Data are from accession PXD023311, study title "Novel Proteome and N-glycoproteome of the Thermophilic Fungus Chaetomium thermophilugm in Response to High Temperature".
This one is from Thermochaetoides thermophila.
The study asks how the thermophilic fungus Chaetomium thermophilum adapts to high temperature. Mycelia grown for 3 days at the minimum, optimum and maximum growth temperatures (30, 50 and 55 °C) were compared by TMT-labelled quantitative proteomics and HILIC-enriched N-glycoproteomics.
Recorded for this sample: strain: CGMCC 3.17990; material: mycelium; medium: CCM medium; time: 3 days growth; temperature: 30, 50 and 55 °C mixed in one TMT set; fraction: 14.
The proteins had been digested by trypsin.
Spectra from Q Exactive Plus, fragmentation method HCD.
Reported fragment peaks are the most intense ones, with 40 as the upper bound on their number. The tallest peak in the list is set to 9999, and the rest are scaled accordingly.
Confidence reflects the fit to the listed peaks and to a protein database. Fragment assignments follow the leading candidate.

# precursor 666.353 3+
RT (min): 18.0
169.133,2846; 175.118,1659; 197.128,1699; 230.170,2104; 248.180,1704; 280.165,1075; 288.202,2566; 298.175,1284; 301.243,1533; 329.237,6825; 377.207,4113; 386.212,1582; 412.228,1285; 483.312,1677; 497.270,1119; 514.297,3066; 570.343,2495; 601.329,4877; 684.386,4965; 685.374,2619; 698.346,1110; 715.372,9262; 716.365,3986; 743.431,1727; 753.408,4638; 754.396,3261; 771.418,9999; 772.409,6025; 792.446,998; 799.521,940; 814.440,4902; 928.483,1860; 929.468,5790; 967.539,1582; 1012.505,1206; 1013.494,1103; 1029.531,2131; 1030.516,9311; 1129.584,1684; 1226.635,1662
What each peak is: y1 +R = 175.118, y2 +I = 288.202, y4 +PE = 514.297, y5 +S = 601.329, y6 +N = 715.372, y7 +V = 814.440, y8 +N[Deamidated] = 929.468, y9 +T = 1030.516, y10 +V = 1129.584, y11 +P = 1226.635, b1 +[TMT6plex]-V = 329.237, b3 +PG = 483.312, b4 +S = 570.343, b5 +N = 684.386, b6 +S = 771.418, b8 +PV = 967.539, y4-NH3 = 497.270, y6-NH3 = 698.346, y9-H2O = 1012.505, y9-NH3 = 1013.494, b6-H2O = 753.408, b6-NH3 = 754.396, a1 = 301.243, int. PV-CO = 169.133, int. PV = 197.128, int. PVT-H2O = 280.165, int. PVT = 298.175, tag ion = 230.170
Peptide call: [TMT6plex]-VPGSNSPVTN[Deamidated]VNSPEIR [fairly confident, 95%]
Monoisotopic mass: 1996.0428 Da
Bond coverage: 14 of 16
Neutral mass: 1996.037 Da
Stretches of unproven order: P2-G3, P14-E15